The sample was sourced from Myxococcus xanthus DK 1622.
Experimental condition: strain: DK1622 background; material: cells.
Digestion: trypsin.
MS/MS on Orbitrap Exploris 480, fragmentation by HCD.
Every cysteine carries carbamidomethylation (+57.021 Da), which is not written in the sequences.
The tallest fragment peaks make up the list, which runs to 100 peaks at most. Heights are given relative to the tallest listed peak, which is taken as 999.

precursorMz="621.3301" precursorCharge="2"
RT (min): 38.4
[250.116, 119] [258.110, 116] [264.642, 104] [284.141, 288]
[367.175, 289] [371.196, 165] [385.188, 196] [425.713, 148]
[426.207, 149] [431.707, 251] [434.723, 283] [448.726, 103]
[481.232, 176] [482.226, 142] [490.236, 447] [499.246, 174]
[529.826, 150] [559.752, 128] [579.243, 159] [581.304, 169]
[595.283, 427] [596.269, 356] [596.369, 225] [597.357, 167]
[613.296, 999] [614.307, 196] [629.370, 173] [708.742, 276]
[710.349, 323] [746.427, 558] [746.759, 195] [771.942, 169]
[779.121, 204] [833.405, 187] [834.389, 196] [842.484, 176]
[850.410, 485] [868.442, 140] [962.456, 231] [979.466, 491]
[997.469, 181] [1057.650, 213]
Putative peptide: QIEQNPWTLL
ID confidence: very strong, 99%
Modified residues: none
Chemical formula: C57H88N14O17
Calculated mass: 1240.6452 Da
Mass error: +0.4 ppm
Explained intensity: 40%
Backbone bonds with an ion: 5 of 9
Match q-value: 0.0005
Protein's organism: Myxococcus xanthus
Neutral mass: 1240.646 Da
Specificity: one end was not made by the enzyme
Assigned peaks: internal-PWT-H2O = 367.175; b3 = 371.196; internal-PWT = 385.188; b4-H2O = 481.232; b4-NH3 = 482.226; b4 = 499.246; b5-H2O = 595.283; b5-NH3 = 596.269; b5 = 613.296; y5 = 629.370; b6 = 710.349; b8-H2O = 979.466; b8 = 997.469